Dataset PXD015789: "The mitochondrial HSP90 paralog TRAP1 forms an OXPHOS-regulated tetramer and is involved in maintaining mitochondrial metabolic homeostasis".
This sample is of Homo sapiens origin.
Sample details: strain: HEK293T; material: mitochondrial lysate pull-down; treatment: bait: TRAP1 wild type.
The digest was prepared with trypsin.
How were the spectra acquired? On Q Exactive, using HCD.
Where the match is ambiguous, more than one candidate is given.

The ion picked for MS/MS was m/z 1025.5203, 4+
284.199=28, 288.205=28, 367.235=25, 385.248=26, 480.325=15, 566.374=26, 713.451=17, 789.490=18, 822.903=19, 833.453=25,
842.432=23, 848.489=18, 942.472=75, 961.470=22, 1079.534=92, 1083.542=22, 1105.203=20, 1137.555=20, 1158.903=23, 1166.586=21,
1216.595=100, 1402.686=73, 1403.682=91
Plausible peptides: {"GILTLKYPIEHGIITNWDDM[Oxidation]EKIWHHTFYNELR": "90%"}
Chemical formula: C190H280N48O52S; Precursor error: +1.4 ppm
Labelled peaks: 284.199 = b3, 288.205 = y2, 367.235 = b4-H2O, 385.248 = b4, 480.325 = b5-H2O, 789.490 = b7, 942.472 = y7, 1079.534 = y8, 1216.595 = y9, 1402.686 = y10, 1403.682 = y10 13C